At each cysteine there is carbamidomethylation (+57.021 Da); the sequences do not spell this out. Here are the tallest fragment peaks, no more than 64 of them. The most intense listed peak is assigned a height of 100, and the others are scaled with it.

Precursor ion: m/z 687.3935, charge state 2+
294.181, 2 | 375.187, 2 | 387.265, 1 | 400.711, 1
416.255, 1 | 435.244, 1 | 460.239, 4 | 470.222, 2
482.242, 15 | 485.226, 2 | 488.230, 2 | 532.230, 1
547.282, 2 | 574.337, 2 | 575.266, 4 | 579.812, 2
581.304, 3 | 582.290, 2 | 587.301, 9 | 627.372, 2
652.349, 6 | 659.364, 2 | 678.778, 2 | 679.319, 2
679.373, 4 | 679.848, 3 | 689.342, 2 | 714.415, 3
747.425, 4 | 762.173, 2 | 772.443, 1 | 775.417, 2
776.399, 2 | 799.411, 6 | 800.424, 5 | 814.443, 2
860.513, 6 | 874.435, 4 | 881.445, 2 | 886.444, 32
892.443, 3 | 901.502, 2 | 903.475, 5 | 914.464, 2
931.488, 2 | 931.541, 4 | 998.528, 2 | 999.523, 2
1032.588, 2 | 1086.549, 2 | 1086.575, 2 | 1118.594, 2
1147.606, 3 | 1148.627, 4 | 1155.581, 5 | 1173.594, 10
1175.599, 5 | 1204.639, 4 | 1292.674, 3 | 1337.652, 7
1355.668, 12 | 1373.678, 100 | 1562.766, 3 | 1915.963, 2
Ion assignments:
b6	627.372
b7	714.415
y6	747.425
y7	860.513
y8	931.541
y9	1032.588
y10	1147.606
Candidate peptides:
#1 ILDTALSKIGEK[hydroxyisobutyryl] | 30%
#2 ILDTALSK[hydroxyisobutyryl]IGEK | 5%
#3 anything else | 65%

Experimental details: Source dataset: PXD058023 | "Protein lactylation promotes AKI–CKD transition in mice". The sample is from Mus musculus. Conditions of this sample: material: kidney. Enzyme: trypsin. The experiment used timsTOF Pro as its mass spectrometer. Processing: isotope clusters collapsed and converted to charge 1; other peaks left as measured.